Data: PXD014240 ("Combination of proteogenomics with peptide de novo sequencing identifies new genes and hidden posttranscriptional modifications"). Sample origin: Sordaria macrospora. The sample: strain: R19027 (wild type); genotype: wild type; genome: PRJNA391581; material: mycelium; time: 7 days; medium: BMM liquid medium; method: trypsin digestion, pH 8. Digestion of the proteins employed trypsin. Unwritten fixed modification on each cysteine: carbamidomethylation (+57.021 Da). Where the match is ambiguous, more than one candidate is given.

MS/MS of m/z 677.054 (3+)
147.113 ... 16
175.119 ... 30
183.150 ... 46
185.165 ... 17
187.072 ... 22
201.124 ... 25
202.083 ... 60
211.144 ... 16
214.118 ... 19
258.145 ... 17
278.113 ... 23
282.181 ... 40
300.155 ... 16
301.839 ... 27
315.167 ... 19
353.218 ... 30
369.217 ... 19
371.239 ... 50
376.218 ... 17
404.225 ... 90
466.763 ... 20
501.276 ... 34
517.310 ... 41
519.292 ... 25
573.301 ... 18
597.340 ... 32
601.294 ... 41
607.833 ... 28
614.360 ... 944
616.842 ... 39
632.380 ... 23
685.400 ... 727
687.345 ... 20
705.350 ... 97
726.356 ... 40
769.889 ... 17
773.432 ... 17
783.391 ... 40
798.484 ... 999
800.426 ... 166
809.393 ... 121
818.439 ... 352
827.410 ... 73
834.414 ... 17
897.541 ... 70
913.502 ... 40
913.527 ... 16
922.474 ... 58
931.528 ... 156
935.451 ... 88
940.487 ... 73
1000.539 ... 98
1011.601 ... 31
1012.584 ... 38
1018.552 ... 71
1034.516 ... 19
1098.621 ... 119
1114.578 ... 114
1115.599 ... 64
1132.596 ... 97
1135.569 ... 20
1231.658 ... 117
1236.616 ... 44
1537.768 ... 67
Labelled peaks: y1 = 175.12, PI-CO internal = 183.15, b2 = 187.07, LS internal = 201.12, SN internal = 202.08, PI internal = 211.14, NV internal = 214.12, YN internal = 278.11, IAP internal = 282.18, b3 = 300.16, LSN internal = 315.17, APIA internal = 353.22, y4 = 404.23, b9-NH3++ = 501.28, y5 = 517.31, IKYN internal = 519.29, b5-H2O = 573.30, y6-NH3 = 597.34, b11-NH3++ = 607.83, y6 = 614.36, y7 = 685.40, b6-H2O = 687.35, b6 = 705.35, y8 = 798.48, b7-H2O = 800.43, b7 = 818.44, y9 = 897.54, b8-H2O = 913.50, y17-NH3++ = 913.53, b8 = 931.53, b9-H2O = 1000.54, y10 = 1011.60, b9 = 1018.55, y11 = 1098.62, b10-H2O = 1114.58, b10 = 1132.60, b11 = 1231.66
Matches:
- EGIKYNILSNVIAPIAASR 0.99
Modified residues: none; Molecular formula: C91H153N25O27; Theoretical neutral mass: 2028.1368 Da; Backbone bonds with an ion: 13 of 18; Order not shown by the fragments: E1-G2, K4-N6, A16-S18
Probable co-eluting peptide: VIHDNFTIVEGLMTTVHSYTATQK, charge 4, m/z 677.09; its peaks: y1 = 147.11, y3 = 376.22, b6 = 726.36, y8 = 935.45, b8 = 940.49, y10 = 1135.57, y11 = 1236.62, y14 = 1537.77